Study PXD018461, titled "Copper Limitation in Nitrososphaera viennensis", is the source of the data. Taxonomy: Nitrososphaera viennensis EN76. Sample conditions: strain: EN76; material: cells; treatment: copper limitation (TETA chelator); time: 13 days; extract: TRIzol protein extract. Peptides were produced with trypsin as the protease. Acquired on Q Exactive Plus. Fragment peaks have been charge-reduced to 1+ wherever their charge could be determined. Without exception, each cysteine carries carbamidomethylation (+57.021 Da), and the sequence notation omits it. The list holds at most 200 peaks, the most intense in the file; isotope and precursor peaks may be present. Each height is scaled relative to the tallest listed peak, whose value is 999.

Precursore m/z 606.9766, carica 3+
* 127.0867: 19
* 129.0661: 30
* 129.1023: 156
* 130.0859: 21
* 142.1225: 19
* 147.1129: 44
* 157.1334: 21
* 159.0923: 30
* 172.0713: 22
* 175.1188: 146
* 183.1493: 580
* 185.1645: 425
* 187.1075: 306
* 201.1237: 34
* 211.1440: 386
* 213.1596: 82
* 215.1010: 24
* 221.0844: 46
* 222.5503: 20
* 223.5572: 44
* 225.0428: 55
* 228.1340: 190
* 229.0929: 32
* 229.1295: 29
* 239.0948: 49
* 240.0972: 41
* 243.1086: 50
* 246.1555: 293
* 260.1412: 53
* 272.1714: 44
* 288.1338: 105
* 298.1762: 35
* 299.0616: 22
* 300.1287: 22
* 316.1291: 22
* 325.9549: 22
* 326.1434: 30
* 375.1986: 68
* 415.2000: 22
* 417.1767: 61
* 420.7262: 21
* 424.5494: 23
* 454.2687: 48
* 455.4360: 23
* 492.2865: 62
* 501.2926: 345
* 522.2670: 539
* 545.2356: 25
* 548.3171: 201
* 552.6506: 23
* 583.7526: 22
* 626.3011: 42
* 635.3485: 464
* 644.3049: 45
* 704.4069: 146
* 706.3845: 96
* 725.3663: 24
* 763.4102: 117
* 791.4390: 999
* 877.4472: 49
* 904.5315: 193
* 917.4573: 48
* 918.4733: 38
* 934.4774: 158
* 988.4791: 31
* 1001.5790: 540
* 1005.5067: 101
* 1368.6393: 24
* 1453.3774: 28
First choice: VQTWEVAAGNGAIFEAR
P(correct): 99%
Mods: none
Calculated monoisotopic mass: 1817.9060 Da
Mass error: +1.1 ppm
Bonds covered: 12 of 16
Source protein: Copper-containing nitrite reductase (NVIE_019250, A0A060HHW1)
Annotation: W immonium 159.09, y1 175.12, b2 228.13, internal-GNG 229.09, y2-NH3 229.13, internal-AGN 243.11, y2 246.16, internal-AGNG 300.13, y3 375.20, internal-WEV 415.20, internal-TWE 417.18, y4 522.27, internal-QTWE 545.24, b5-H2O 626.30, y5 635.35, b5 644.30, y6 706.38, b6-H2O 725.37, y7 763.41, y8 877.45, y9-NH3 917.46, y9 934.48, y10-NH3 988.48, y10 1005.51